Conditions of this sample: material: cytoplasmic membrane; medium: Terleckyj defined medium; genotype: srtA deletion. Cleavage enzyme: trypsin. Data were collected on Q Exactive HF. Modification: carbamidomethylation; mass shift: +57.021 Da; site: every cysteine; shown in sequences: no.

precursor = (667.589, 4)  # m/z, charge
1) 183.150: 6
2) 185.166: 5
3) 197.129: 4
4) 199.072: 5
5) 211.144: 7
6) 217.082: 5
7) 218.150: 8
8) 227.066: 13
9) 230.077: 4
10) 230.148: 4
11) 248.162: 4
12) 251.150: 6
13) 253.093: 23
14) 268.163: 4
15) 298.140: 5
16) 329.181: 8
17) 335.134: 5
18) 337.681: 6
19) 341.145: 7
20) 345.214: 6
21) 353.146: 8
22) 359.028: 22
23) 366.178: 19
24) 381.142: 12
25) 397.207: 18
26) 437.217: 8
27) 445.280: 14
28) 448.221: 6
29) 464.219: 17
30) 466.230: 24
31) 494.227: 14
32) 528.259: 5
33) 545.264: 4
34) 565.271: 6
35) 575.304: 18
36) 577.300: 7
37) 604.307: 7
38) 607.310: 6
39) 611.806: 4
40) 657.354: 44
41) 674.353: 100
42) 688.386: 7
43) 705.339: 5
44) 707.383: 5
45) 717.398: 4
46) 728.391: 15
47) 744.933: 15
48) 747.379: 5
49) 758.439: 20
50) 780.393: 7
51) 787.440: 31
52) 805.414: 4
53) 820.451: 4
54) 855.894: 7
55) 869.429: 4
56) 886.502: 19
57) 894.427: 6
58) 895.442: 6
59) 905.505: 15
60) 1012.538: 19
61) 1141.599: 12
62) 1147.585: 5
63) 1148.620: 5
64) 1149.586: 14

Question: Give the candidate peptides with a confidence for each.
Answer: DHLAQTVEKAEASTNDAVIPLGEMK [0.99]

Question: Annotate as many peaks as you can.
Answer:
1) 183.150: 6 ?
2) 185.166: 5 ?
3) 197.129: 4 ?
4) 199.072: 5 ?
5) 211.144: 7 ?
6) 217.082: 5 ?
7) 218.150: 8 ?
8) 227.066: 13 ?
9) 230.077: 4 ?
10) 230.148: 4 ?
11) 248.162: 4 ?
12) 251.150: 6 ?
13) 253.093: 23 b2
14) 268.163: 4 int PLG
15) 298.140: 5 ?
16) 329.181: 8 int QTV
17) 335.134: 5 ?
18) 337.681: 6 y6++
19) 341.145: 7 ?
20) 345.214: 6 ?
21) 353.146: 8 ?
22) 359.028: 22 ?
23) 366.178: 19 b3
24) 381.142: 12 ?
25) 397.207: 18 int PLGE
26) 437.217: 8 b4
27) 445.280: 14 ?
28) 448.221: 6 ?
29) 464.219: 17 y4
30) 466.230: 24 ?
31) 494.227: 14 ?
32) 528.259: 5 ?
33) 545.264: 4 ?
34) 565.271: 6 b5
35) 575.304: 18 ?
36) 577.300: 7 y5
37) 604.307: 7 ?
38) 607.310: 6 ?
39) 611.806: 4 b11++
40) 657.354: 44 ?
41) 674.353: 100 y6
42) 688.386: 7 ?
43) 705.339: 5 ?
44) 707.383: 5 ?
45) 717.398: 4 ?
46) 728.391: 15 ?
47) 744.933: 15 ?
48) 747.379: 5 b7-H2O
49) 758.439: 20 ?
50) 780.393: 7 ?
51) 787.440: 31 y7
52) 805.414: 4 ?
53) 820.451: 4 ?
54) 855.894: 7 b16++
55) 869.429: 4 ?
56) 886.502: 19 y8
57) 894.427: 6 b8
58) 895.442: 6 ?
59) 905.505: 15 ?
60) 1012.538: 19 ?
61) 1141.599: 12 ?
62) 1147.585: 5 ?
63) 1148.620: 5 ?
64) 1149.586: 14 ?

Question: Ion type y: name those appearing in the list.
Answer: y4, y5, y6, y7 and y8.

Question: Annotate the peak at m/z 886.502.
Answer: m/z 886.502 is y8: the last 8 residues (VIPLGEMK), charge 1+.

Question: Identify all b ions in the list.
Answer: b2, b3, b4, b5, b8, b11 and b16.